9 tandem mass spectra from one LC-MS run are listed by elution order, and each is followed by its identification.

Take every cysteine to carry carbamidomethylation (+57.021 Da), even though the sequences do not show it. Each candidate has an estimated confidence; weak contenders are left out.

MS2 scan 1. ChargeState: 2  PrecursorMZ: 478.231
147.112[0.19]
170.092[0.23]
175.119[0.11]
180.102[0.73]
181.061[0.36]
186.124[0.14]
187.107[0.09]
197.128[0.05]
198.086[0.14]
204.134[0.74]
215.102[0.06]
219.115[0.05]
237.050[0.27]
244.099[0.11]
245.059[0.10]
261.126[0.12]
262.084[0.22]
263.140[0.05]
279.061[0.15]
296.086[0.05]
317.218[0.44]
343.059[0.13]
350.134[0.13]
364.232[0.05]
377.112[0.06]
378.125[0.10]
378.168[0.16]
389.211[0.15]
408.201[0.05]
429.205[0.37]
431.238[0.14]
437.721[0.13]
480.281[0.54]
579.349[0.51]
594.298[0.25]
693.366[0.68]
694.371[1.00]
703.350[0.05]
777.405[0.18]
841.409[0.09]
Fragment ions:
147.112 → y1 +K
204.134 → y2 +G
317.218 → y3 +L
480.281 → y4 +Y
579.349 → y5 +V
694.371 → y6 +D
841.409 → y7 +M[Oxidation]
262.084 → b2 +NM[Oxidation]
377.112 → b3 +D
186.124 → y2-H2O
187.107 → y2-NH3
198.086 → b2-CH4SO
245.059 → b2-NH3
215.102 → internal DV
263.140 → internal VY
378.168 → internal DVY
Best candidate: NM[Oxidation]DVYLGK (99%)
Mods: oxidation on M2
Intensity explained: 49%
Backbone bonds with an ion: 7 of 7
Residues the ladder does not order: none

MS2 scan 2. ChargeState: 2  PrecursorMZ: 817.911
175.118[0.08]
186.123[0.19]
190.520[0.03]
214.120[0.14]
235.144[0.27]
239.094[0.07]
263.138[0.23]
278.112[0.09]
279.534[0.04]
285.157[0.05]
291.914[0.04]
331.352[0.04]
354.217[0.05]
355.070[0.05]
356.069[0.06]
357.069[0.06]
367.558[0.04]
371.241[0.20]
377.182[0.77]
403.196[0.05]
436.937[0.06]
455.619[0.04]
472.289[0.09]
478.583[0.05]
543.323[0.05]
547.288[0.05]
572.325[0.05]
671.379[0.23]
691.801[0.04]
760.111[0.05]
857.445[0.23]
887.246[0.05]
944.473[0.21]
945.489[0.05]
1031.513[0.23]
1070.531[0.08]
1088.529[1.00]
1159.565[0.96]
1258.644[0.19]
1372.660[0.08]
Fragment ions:
175.118 → y1 +R
371.241 → y3 +PV
472.289 → y4 +T
543.323 → y5 +A
671.379 → y7 +GA
857.445 → y9 +GE
944.473 → y10 +S
1031.513 → y11 +S
1088.529 → y12 +G
1159.565 → y13 +A
1258.644 → y14 +V
1372.660 → y15 +N
263.138 → b2 +VY
377.182 → b3 +N
547.288 → b5 +VA
354.217 → y3-NH3
1070.531 → y12-H2O
235.144 → a2
186.123 → internal NV-CO
214.120 → internal NV
278.112 → internal YN
285.157 → internal NVA
Best candidate: VYNVAGSSGEGAATPVR (99%)
Mods: none
Intensity explained: 86%
Backbone bonds with an ion: 12 of 16
Residues the ladder does not order: V1-Y2, G9-E10, G11-A12, P15-V16

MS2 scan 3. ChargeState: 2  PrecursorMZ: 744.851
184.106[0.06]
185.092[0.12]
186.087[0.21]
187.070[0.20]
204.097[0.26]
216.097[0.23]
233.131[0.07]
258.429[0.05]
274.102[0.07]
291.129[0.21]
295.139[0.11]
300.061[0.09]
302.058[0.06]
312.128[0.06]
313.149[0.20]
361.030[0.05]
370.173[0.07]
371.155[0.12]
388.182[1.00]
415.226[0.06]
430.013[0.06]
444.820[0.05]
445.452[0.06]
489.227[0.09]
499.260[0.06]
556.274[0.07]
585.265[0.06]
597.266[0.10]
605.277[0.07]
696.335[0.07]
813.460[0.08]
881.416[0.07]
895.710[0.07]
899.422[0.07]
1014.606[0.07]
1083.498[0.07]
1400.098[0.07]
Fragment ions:
204.097 → y2 +QG
291.129 → y3 +S
388.182 → y4 +P
489.227 → y5 +T
216.097 → b3 +SAG
899.422 → b11
186.087 → y2-H2O
187.070 → y2-NH3
274.102 → y3-NH3
370.173 → y4-H2O
371.155 → y4-NH3
312.128 → b5-H2O
597.266 → b8-H2O
696.335 → b9-H2O
881.416 → b11-H2O
1083.498 → b13-H2O
185.092 → internal PS
295.139 → internal PSQ-H2O
313.149 → internal PSQ
Best candidate: SAGGGLGDVGQTTPSQG (90%)
Mods: none
Intensity explained: 74%
Backbone bonds with an ion: 6 of 16
Residues the ladder does not order: S1-G3, G4-Q11, Q16-G17

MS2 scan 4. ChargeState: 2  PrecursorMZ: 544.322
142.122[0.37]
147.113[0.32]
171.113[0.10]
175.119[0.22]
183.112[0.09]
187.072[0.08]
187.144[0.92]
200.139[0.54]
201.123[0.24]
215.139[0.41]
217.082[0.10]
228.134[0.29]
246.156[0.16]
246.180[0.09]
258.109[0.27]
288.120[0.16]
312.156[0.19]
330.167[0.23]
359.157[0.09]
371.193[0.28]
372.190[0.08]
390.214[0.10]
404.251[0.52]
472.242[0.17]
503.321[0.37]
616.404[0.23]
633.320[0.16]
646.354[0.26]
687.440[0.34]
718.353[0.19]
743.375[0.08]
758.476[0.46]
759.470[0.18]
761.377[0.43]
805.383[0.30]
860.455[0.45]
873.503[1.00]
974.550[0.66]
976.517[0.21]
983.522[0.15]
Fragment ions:
147.113 → y1 +K
246.180 → y2 +V
404.251 → y4 +SA
503.321 → y5 +V
616.404 → y6 +L
687.440 → y7 +A
758.476 → y8 +A
873.503 → y9 +D
974.550 → y10 +T
215.139 → b2 +IT
330.167 → b3 +D
472.242 → b5 +AA
312.156 → b3-H2O
187.144 → a2
171.113 → internal AV
187.072 → internal DA
217.082 → internal TD
258.109 → internal DAA
288.120 → internal TDA
359.157 → internal TDAA
371.193 → internal DAAL
Best candidate: ITDAALVSAVK (99%)
Mods: none
Intensity explained: 61%
Backbone bonds with an ion: 9 of 10
Residues the ladder does not order: S8-A9

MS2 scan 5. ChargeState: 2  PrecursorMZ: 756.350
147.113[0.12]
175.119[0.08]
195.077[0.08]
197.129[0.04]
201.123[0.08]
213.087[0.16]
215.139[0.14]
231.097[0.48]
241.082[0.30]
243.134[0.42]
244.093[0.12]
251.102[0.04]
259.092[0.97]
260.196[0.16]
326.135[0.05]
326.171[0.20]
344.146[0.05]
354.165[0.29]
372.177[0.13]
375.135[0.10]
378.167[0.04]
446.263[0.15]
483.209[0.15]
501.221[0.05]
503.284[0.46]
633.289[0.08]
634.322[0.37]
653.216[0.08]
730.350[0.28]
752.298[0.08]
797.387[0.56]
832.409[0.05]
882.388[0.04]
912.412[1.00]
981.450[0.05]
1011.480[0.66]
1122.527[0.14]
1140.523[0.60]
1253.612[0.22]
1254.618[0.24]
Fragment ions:
147.113 → y1 +K
260.196 → y2 +I
446.263 → y4 +GE
503.284 → y5 +G
634.322 → y6 +M
797.387 → y7 +Y
912.412 → y8 +D
1011.480 → y9 +V
1140.523 → y10 +E
1253.612 → y11 +I
259.092 → b2 +EE
372.177 → b3 +I
501.221 → b4 +E
241.082 → b2-H2O
354.165 → b3-H2O
483.209 → b4-H2O
231.097 → a2
215.139 → internal EI-CO
243.134 → internal EI
244.093 → internal GGE
326.135 → internal EVD-H2O
344.146 → internal EVD
375.135 → internal MGGE
378.167 → internal VDY
1254.618 → y11 iso1
Best candidate: EEIEVDYMGGEIK (99%)
Mods: none
Intensity explained: 84%
Backbone bonds with an ion: 10 of 12
Residues the ladder does not order: G10-E11

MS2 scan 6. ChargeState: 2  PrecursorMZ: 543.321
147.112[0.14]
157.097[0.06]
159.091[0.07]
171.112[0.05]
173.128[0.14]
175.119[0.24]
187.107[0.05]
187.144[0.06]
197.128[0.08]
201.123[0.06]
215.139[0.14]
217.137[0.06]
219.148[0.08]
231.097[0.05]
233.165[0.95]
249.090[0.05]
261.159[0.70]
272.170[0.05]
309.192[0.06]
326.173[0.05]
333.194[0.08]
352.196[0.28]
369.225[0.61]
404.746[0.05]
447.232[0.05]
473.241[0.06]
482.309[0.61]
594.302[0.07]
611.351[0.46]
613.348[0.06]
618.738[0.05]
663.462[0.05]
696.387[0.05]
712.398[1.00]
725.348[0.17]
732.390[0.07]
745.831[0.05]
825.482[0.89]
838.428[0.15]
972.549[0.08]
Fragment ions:
175.119 → y1 +R
272.170 → y2 +P
369.225 → y3 +P
482.309 → y4 +I
611.351 → y5 +E
712.398 → y6 +T
825.482 → y7 +L
972.549 → y8 +F
261.159 → b2 +LF
352.196 → y3-NH3
233.165 → a2
187.144 → internal LT-CO
197.128 → internal LT-H2O
215.139 → internal LT
231.097 → internal TE
Best candidate: LFLTEIPPR (99%)
Mods: none
Intensity explained: 77%
Backbone bonds with an ion: 8 of 8
Residues the ladder does not order: none

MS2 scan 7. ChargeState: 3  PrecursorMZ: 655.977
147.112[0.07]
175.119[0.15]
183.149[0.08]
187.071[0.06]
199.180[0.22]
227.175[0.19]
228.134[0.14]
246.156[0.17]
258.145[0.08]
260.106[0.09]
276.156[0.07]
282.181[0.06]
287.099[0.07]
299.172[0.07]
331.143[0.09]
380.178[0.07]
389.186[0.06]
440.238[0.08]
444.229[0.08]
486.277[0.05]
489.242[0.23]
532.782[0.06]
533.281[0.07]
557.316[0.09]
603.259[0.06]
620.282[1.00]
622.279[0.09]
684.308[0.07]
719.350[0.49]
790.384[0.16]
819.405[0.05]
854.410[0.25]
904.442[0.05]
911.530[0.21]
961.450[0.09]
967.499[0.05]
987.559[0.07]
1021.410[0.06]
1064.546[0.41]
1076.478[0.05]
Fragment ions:
175.119 → y1 +R
246.156 → y2 +A
489.242 → y4 +NE
620.282 → y5 +M
719.350 → y6 +V
790.384 → y7 +A
961.450 → y9 +GN
1076.478 → y10 +D
227.175 → b2 +II
486.277 → b4 +MQ
557.316 → b5 +A
819.405 → b7 +FD
603.259 → y5-NH3
199.180 → a2
187.071 → internal DA
260.106 → internal MQ
287.099 → internal DGN
331.143 → internal MQA
444.229 → internal IMQA
Best candidate: IIMQAFDADGNAVMNEAR (99%)
Mods: none
Intensity explained: 61%
Backbone bonds with an ion: 12 of 17
Residues the ladder does not order: M3-Q4, F6-D7, G10-N11, N15-E16

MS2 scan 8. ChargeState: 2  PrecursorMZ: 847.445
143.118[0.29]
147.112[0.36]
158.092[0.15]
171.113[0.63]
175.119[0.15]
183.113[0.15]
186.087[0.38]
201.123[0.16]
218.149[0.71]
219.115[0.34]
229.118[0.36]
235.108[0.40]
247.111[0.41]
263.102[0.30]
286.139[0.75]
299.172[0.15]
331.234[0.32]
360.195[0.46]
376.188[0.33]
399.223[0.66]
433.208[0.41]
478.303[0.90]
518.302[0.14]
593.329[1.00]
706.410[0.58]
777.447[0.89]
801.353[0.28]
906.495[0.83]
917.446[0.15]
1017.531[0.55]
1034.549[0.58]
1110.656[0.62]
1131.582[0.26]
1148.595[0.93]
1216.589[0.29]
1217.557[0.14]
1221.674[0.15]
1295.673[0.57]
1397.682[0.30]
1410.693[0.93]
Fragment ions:
147.112 → y1 +K
218.149 → y2 +A
331.234 → y3 +L
478.303 → y4 +F
593.329 → y5 +D
706.410 → y6 +I
777.447 → y7 +A
906.495 → y8 +E
1034.549 → y9 +Q
1148.595 → y10 +N
1295.673 → y11 +F
1410.693 → y12 +D
171.113 → b2 +IG
399.223 → b4 +ID
917.446 → b8
1216.589 → b11 +AID
201.123 → y2-NH3
1017.531 → y9-NH3
1131.582 → y10-NH3
143.118 → a2
229.118 → internal ID
235.108 → internal DF-CO
263.102 → internal DF
286.139 → internal GID
376.188 → internal IDF
433.208 → internal GIDF
Best candidate: IGIDFNQEAIDFLAK (99%)
Mods: none
Intensity explained: 79%
Backbone bonds with an ion: 13 of 14
Residues the ladder does not order: I1-G2

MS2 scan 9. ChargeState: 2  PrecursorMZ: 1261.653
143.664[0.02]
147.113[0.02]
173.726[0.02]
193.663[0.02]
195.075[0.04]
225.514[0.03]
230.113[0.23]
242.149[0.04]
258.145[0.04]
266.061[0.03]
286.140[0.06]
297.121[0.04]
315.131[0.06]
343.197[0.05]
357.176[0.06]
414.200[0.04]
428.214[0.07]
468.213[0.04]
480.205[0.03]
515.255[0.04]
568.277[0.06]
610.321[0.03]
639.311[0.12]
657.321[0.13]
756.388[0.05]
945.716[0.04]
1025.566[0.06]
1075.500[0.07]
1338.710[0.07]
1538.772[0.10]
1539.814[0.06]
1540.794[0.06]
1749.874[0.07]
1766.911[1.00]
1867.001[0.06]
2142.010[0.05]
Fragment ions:
147.113 → y1 +K
1338.710 → y12
1766.911 → y16
230.113 → b2 +TQ
343.197 → b3 +L
657.321 → b6 +QDA
756.388 → b7 +V
1749.874 → y16-NH3
568.277 → b5-H2O
639.311 → b6-H2O
242.149 → internal QL
258.145 → internal SLG
286.140 → internal DAV
315.131 → internal QDA
357.176 → internal LQD
414.200 → internal QDAV
428.214 → internal LQDA
Best candidate: TQLQDAVPMSLGQEFNAFATLLK (90%)
Mods: none
Intensity explained: 72%
Backbone bonds with an ion: 6 of 22
Residues the ladder does not order: T1-Q2, Q4-A6, P8-L11, G12-L22

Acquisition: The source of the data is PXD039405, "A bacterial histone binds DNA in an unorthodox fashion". The sample: organism: Bdellovibrio bacteriovorus; material: cells; extract: whole cell extract; method: Q Exactive, HCD, 120 min gradient. Cleavage enzyme: trypsin. The peptide ions were fragmented by HCD.